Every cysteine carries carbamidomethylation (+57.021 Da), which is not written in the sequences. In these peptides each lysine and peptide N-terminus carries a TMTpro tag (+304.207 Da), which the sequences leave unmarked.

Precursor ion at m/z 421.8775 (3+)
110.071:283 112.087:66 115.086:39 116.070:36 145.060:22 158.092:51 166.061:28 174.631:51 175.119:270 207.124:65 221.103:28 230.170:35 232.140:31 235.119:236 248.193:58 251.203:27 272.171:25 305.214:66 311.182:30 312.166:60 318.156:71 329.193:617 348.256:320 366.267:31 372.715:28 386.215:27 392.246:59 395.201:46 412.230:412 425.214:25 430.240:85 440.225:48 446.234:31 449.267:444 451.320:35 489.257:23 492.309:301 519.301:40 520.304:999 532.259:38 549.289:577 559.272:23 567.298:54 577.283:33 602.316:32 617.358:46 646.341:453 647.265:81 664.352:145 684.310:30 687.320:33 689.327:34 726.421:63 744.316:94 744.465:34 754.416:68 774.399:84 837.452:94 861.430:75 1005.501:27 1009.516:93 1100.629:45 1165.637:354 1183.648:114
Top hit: SGAPHT[Phospho]PGR (almost certain)
Modified residues: phosphorylation on T6; Elemental formula: C44[13C]7H84N15[15N]2O18P; Monoisotopic mass: 1262.6093 Da; Precursor mass error: +1.1 ppm; Intensity explained: 71%; Bonds covered: 8 of 8; Neutral mass: 1262.611 Da
Fragment annotation: 175.119 is y1, 232.140 is y2, 329.193 is y3, 647.265 is y5, 744.316 is y6, 392.246 is b1, 449.267 is b2, 520.304 is b3, 617.358 is b4, 754.416 is b5, 158.092 is y1-NH3, 311.182 is y3-H2O, 312.166 is y3-NH3, 412.230 is y4-H3PO4, 549.289 is y5-H3PO4, 646.341 is y6-H3PO4, 774.399 is y8-H3PO4, 837.452 is b6-H3PO4, 492.309 is a3, 726.421 is a5, 207.124 is int(PH-CO), 235.119 is int(PH), 110.071 is imm H, 112.087 is imm R-NH3, 305.214 is tag ion

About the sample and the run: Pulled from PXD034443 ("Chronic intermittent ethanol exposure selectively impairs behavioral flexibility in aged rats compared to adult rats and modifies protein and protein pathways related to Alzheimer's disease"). The sample comes from Rattus norvegicus. Sample conditions: material: hippocampus; time: aged (70 weeks old at start); extract: phosphopeptide enrichment; tmt mix: ethanol gavage and water gavage rats; fraction: 5. Protein digestion was performed with trypsin. Acquired on Q Exactive HF.